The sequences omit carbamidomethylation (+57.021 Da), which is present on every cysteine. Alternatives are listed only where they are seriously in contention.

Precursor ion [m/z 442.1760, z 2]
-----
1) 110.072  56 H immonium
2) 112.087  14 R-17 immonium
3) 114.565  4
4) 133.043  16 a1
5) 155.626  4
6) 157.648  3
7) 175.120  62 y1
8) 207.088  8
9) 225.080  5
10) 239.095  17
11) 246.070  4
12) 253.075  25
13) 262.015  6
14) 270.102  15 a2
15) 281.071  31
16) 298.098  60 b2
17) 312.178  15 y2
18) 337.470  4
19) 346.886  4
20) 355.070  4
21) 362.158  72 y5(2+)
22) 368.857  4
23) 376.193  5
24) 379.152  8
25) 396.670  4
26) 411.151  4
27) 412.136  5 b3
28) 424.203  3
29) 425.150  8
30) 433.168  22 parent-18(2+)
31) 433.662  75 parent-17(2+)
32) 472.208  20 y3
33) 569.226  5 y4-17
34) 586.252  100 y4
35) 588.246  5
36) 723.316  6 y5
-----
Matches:
  CHNCHR: 0.98
Modifications: only the fixed ones | Elemental formula: C32H50N16O10S2 | Theoretical neutral mass: 882.3337 Da | Mass error: +4.2 ppm | Explained intensity: 77% | Protein match: Zinc finger protein 384 (ZNF384, Q8TF68) | Protein positions: 405-410 | Protein's organism: Homo sapiens | Order taken from the database: none

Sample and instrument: Source species: Homo sapiens. Sample conditions: material: cell line; strain: TOV112D. Enzymatic digestion was performed using trypsin. For these spectra the fragmentation method was HCD.